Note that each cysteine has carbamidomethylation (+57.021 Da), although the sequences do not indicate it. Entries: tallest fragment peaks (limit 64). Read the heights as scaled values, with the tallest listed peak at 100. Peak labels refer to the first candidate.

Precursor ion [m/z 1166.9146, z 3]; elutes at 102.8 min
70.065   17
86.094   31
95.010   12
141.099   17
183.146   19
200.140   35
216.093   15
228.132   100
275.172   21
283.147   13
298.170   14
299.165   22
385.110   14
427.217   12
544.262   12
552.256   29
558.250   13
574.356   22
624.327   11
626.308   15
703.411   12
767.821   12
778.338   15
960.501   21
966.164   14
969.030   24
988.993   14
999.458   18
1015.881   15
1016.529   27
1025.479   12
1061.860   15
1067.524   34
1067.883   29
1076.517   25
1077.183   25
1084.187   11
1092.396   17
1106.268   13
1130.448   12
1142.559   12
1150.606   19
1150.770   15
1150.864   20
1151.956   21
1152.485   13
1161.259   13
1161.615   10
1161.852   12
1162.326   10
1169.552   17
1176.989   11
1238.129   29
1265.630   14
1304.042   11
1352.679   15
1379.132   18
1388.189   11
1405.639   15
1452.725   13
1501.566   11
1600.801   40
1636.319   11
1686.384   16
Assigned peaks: y2 275.172 | y5 574.356 | y12 1352.679 | y31++ 1600.801 | y32++ 1636.319 | b2 228.132 | b11 1025.479 | b21++ 1016.529 | y20-H2O++ 1067.524 | a2 200.140 | p-NH3+++ 1161.259 | internal PISE 427.217 | imm. P 70.065 | imm. L/I 86.094
Candidate: NLAPISEGGGEPPKGSLGWAIDMNFGSLESLVQK (weak)

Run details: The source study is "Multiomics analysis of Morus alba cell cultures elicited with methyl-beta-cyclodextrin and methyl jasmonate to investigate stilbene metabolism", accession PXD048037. Sample organism: Morus alba. Conditions of this sample: material: suspension culture cells; extract: total protein, phenol extraction, tryptic digest. Digested with trypsin. Run on 6550 iFunnel Q-TOF LC/MS, fragmented with CID.